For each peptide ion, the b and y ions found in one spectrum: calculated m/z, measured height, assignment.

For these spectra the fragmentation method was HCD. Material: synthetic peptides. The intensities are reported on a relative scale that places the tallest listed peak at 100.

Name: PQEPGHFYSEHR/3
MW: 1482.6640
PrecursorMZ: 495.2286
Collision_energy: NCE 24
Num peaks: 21
175.119 26 y1+
226.119 46 b2+
312.178 33 y2+
323.651 77 b6++
355.161 28 b3+
397.185 50 b7++
419.696 24 y6++
441.220 4 y3+
478.717 19 b8++
488.225 20 y7++
509.235 17 b5+
516.736 5 y8++
528.253 44 y4+
565.262 100 y9++
586.754 17 b10++
629.784 44 y10++
646.294 44 b6+
655.283 7 b11++
691.316 79 y5+
693.813 44 y11++
838.384 56 y6+

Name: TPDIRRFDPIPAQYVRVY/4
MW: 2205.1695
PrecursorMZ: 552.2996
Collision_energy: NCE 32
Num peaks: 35
182.081 5 y1+
199.108 1 b2+
268.663 1 y4++
281.150 1 y2+
314.135 1 b3+
334.510 2 b8+++
350.195 3 y5++
366.861 4 b9+++
370.214 1 b6++
404.556 1 b10+++
414.224 1 y6++
436.907 3 b11+++
437.251 12 y3+
443.748 1 b7++
460.586 1 b12+++
498.269 5 y8++
501.262 39 b8++
503.272 1 b13+++
536.319 29 y4+
549.788 18 b9++
583.320 1 b5+
606.330 100 b10++
642.683 2 b16+++
654.857 5 b11++
675.706 1 b17+++
690.375 45 b12++
699.382 56 y5+
702.381 1 y17+++
754.404 19 b13++
812.436 1 y13++
827.441 12 y6+
835.936 2 b14++
898.478 3 y7+
995.531 2 y8+
1001.516 2 b8+

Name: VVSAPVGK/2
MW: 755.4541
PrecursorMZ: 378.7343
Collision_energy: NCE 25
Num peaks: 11
147.113 1 y1+
199.144 24 b2+
200.631 1 y4++
204.134 4 y2+
286.176 1 b3+
303.203 1 y3+
329.200 2 y7++
400.255 21 y4+
471.293 4 y5+
558.325 100 y6+
657.393 15 y7+

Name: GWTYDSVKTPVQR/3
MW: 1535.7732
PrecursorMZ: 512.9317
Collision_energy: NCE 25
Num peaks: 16
175.119 2 y1+
244.108 20 b2+
250.153 1 y4++
300.677 1 y5++
345.156 2 b3+
364.724 1 y6++
457.775 4 y8++
499.299 6 y4+
515.288 7 y9++
596.820 17 y10++
600.346 5 y5+
647.344 100 y11++
728.441 4 y6+
827.510 1 y7+
914.542 1 y8+
1029.569 1 y9+

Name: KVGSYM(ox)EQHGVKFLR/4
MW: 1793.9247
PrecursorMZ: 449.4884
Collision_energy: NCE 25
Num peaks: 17
175.119 18 y1+
218.139 11 y3++
288.203 11 y2+
341.665 13 b6++
372.224 11 b4+
420.889 23 y10+++
428.761 17 y7++
435.271 17 y3+
475.243 7 y11+++
492.791 12 y8++
523.261 46 y13+++
535.287 53 b5+
556.284 44 y14+++
557.312 100 y9++
616.790 8 b11++
630.830 51 y10++
784.388 17 y13++

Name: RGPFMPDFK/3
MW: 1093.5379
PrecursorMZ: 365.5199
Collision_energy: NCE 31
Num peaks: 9
147.113 27 y1+
214.130 21 b2+
253.634 5 y4++
294.181 48 y2+
311.183 11 b3+
409.208 11 y3+
458.251 100 b4+
506.261 36 y4+
589.292 3 b5+

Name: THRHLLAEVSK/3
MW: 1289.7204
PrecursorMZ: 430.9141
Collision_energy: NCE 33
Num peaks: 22
147.113 100 y1+
234.145 84 y2+
239.114 35 b2+
266.641 27 b4++
323.183 49 b5++
333.213 17 y3+
379.725 40 b6++
380.234 21 y7++
395.215 28 b3+
415.243 50 b7++
448.764 5 y8++
462.256 14 y4+
479.764 95 b8++
526.814 14 y9++
532.274 61 b4+
533.293 55 y5+
645.358 20 b5+
646.377 35 y6+
758.442 9 b6+
759.461 7 y7+
829.479 8 b7+
958.522 20 b8+

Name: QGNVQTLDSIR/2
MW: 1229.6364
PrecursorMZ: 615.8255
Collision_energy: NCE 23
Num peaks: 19
175.119 12 y1+
186.087 12 b2+
288.203 6 y2+
300.130 19 b3+
375.235 26 y3+
399.199 30 b4+
416.730 8 y7++
466.264 3 y8++
490.262 47 y4+
523.285 3 y9++
527.257 8 b5+
603.346 40 y5+
704.394 100 y6+
741.389 2 b7+
832.452 97 y7+
856.416 3 b8+
931.521 23 y8+
1045.564 17 y9+
1102.585 10 y10+

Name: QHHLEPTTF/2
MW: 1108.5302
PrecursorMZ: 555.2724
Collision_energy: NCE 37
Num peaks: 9
166.086 100 y1+
266.125 19 b2+
267.134 52 y2+
323.159 5 b5++
403.184 36 b3+
422.209 5 b7++
465.234 8 y4+
516.268 11 b4+
645.310 29 b5+